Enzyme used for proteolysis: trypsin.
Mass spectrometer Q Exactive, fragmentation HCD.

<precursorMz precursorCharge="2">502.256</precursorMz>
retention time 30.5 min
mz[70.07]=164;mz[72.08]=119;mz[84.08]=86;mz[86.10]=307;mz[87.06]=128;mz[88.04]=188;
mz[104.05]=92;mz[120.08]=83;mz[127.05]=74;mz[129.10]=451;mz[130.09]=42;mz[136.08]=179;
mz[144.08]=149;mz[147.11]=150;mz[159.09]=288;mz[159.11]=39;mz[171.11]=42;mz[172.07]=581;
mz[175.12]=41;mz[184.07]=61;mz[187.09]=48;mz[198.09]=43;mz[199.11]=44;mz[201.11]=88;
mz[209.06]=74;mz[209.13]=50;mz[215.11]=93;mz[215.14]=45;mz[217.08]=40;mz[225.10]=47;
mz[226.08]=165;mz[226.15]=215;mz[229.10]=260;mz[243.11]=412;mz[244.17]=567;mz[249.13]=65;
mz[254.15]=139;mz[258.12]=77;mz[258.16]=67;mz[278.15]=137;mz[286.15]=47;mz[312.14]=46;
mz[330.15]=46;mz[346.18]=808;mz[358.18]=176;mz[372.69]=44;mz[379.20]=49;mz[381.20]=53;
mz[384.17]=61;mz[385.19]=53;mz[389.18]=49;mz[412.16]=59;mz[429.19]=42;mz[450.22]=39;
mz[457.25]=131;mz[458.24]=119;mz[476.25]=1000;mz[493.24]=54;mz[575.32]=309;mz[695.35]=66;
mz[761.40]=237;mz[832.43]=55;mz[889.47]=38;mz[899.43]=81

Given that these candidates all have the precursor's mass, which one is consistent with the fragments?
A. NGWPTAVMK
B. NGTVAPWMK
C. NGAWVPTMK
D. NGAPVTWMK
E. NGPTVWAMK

Answer: C

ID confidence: 99%
Peak annotations: y1 147.11, y2 278.15, y3 379.20, y4 476.25, y5 575.32, y6 761.40, y6 2+ 381.20, y7 832.43, y8 889.47, b2 172.07, b3 243.11, b4 429.19, y1-H2O 129.10, y1-NH3 130.09, y4-H2O 458.24, y6-NH3 2+ 372.69, b3-H2O 225.10, b3-NH3 226.08, b4-NH3 412.16, a1 87.06, a2 144.08, a3 215.11, prec-H2O 2+ 493.24, internal PT-CO 171.11, internal PT 199.11, internal AW 258.12, internal WV-CO 258.16, internal WV 286.15, internal PTM-H2O 312.14, internal PTM 330.15, immonium P 70.07, immonium V 72.08, immonium K-NH3 84.08, immonium M 104.05, immonium W 159.09